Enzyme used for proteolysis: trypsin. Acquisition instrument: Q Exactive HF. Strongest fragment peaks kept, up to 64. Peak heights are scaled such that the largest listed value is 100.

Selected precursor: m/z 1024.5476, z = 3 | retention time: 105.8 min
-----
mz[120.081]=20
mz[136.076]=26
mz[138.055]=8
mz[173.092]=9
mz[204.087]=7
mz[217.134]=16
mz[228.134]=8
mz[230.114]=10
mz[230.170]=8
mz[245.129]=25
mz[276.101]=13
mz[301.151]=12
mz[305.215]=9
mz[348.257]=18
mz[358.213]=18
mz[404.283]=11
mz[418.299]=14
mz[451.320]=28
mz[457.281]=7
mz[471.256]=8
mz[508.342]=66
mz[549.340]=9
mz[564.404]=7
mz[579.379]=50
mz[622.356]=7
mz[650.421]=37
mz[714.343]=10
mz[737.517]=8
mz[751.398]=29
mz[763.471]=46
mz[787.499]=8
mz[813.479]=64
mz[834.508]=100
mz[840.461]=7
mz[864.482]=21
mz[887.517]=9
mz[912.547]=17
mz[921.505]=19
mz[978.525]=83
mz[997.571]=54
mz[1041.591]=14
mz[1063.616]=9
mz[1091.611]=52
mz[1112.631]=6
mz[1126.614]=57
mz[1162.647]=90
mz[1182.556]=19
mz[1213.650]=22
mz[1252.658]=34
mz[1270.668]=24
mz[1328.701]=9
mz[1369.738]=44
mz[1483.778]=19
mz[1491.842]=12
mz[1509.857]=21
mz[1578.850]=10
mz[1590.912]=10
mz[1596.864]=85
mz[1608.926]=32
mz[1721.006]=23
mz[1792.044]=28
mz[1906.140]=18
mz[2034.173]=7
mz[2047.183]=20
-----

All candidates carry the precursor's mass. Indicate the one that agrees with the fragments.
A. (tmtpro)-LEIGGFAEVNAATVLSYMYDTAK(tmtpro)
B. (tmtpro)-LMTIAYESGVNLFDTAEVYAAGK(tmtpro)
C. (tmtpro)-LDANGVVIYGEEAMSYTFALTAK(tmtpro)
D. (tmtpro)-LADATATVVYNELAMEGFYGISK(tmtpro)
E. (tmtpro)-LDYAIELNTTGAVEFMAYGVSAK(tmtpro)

Candidate B. How many b and y ions does each candidate match? 2 for A, 20 for B, 2 for C, 2 for D and 2 for E.

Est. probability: 0.99
Peak labels:
ion	m/z
imm. F	120.08
imm. Y	136.08
int(TA)	173.09
int(NL)	228.13
tag ion	305.22
b1	418.30
y1	451.32
y2	508.34
b2	549.34
y3	579.38
y4	650.42
b4	763.47
y5	813.48
b5	834.51
y6	912.55
b6	997.57
y7	1041.59
y8	1112.63
b7	1126.61
b8	1213.65
b9-H2O	1252.66
b9	1270.67
y10	1328.70
b10	1369.74
b11	1483.78
b12-H2O	1578.85
b12	1596.86